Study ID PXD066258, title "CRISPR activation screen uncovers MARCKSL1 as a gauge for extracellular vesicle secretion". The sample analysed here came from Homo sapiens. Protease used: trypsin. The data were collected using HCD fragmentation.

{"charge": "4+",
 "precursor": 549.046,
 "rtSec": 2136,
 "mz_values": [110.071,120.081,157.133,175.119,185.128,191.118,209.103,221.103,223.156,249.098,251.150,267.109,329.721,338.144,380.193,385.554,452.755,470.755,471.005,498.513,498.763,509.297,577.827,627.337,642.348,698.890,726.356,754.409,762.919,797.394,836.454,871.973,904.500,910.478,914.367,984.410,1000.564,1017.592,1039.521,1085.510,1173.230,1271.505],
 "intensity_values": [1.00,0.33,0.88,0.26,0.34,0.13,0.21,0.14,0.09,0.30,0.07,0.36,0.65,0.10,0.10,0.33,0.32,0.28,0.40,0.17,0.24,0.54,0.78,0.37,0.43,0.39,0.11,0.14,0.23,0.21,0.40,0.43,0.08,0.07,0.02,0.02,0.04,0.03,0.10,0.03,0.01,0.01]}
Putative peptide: ALEHAFQLEHIMDLTRLR - high, 99%
Modifications: none | Formula: C97H157N29O27S | Intensity explained: 92% | Backbone bonds with an ion: 12 of 17 | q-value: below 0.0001 | Species: Homo sapiens | Neutral mass: 2192.155 Da
Labelled peaks: 175.119 [y(1)], 329.721 [y(5)++], 904.500 [y(7)], 452.755 [y(7)++], 1017.592 [y(8)], 509.297 [y(8)++], 577.827 [y(9)++], 385.554 [y(9)+++], 642.348 [y(10)++], 698.890 [y(11)++], 762.919 [y(12)++], 836.454 [y(13)++], 871.973 [y(14)++], 627.337 [y(15)+++], 470.755 [y(15)++++], 185.128 [b(2)], 797.394 [b(7)], 910.478 [b(8)], 1039.521 [b(9)], 1000.564 [y(8)-NH3], 754.409 [y(12)-NH3++], 157.133 [a(2)], 209.103 [HA internal], 223.156 [HI-CO internal], 249.098 [EH-H2O internal], 251.150 [HI internal], 267.109 [EH internal], 338.144 [EHA internal], 380.193 [LEH internal], 110.071 [imm(H)], 120.081 [imm(F)], 471.005 [y(15)++++ isotope]